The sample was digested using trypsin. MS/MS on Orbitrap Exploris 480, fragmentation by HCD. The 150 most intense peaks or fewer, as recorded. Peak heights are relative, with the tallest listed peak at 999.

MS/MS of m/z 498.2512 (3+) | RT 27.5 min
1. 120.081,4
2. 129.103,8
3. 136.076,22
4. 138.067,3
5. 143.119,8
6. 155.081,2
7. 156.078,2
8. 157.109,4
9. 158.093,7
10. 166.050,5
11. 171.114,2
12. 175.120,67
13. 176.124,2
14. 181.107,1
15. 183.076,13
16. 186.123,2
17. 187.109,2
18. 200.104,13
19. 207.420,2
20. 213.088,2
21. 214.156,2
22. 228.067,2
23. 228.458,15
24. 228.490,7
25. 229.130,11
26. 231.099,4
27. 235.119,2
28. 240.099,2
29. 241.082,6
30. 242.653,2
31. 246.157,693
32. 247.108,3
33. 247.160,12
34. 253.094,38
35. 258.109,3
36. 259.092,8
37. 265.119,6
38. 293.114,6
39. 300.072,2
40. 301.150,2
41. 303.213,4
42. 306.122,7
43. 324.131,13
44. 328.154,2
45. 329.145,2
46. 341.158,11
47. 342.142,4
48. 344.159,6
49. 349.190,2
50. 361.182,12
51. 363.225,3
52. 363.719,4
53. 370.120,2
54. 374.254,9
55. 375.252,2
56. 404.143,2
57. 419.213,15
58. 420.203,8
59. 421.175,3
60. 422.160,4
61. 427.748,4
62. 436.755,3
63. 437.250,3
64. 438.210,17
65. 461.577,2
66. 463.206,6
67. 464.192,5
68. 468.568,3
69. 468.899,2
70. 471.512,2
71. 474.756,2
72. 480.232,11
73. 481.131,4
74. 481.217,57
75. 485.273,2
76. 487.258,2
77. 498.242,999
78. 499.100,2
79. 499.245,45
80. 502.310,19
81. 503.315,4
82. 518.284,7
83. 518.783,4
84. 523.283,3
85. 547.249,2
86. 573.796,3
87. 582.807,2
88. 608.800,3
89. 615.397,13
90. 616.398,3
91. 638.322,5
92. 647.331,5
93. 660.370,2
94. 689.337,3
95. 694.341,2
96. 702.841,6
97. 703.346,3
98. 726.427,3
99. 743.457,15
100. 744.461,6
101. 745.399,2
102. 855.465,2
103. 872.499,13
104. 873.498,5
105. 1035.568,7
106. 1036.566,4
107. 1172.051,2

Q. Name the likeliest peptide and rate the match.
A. AQEEYEQIQAKR, probability 99%

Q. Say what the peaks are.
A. 175.120 y1, 136.076 imm Y, 502.310 y4, 743.457 y6, 615.397 y5, 200.104 b2, 183.076 b2-NH3, 872.499 y7, 374.254 y3, 158.093 y1-NH3, 518.284 y8^2+, 1035.568 y8, 744.461 y6 iso1, 702.841 y11-NH3^2+, 638.322 y10-H2O^2+, 873.498 y7 iso1, 647.331 y10^2+, 518.783 y8^2+ iso1, 1036.566 y8 iso1, 503.315 y4 iso1, 157.109 y1-H2O, 303.213 y2, 363.719 y6-NH3^2+, 427.748 y7-H2O^2+, 573.796 y9-H2O^2+, 616.398 y5 iso1, 726.427 y6-NH3, 436.755 y7^2+, 703.346 y11-NH3^2+ iso1, 855.465 y7-NH3, 582.807 y9^2+, 301.150 a3, 176.124 y1 iso1, 329.145 b3

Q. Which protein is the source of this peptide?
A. Thyroid transcription factor 1-associated protein 26 (CCDC59, Q9P031), residues 172 to 183.